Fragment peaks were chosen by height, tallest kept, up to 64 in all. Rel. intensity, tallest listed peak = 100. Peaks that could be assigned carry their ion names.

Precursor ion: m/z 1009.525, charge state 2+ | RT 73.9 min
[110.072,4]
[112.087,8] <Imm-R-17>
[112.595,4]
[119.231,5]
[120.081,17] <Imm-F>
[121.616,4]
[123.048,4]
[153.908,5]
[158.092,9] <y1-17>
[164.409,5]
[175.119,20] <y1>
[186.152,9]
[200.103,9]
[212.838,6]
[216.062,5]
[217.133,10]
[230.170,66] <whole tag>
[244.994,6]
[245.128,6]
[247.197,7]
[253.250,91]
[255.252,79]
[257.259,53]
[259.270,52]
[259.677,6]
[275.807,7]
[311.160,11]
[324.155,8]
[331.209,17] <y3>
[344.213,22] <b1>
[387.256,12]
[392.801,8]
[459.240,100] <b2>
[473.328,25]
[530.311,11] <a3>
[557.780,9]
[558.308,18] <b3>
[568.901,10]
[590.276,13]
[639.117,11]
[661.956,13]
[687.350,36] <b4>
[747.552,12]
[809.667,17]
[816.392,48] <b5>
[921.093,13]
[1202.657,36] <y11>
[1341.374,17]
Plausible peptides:
1. [TMT6plex]-NDVEEPFVQALSEVGR: 90%
Calculated monoisotopic mass: 2017.0319 Da
Bond coverage: 7 of 15
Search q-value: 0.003
Precursor neutral mass: 2017.035 Da
Order not fixed by the main ion series: P6-E13, V14-G15

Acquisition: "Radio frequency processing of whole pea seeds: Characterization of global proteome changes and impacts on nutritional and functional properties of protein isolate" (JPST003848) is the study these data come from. The sample derives from Lathyrus oleraceus subsp. oleraceus. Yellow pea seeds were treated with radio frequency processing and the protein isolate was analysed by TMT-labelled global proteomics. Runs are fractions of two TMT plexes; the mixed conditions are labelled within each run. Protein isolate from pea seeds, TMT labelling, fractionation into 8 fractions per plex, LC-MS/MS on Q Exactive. Enzyme: trypsin. Which instrument? Q Exactive.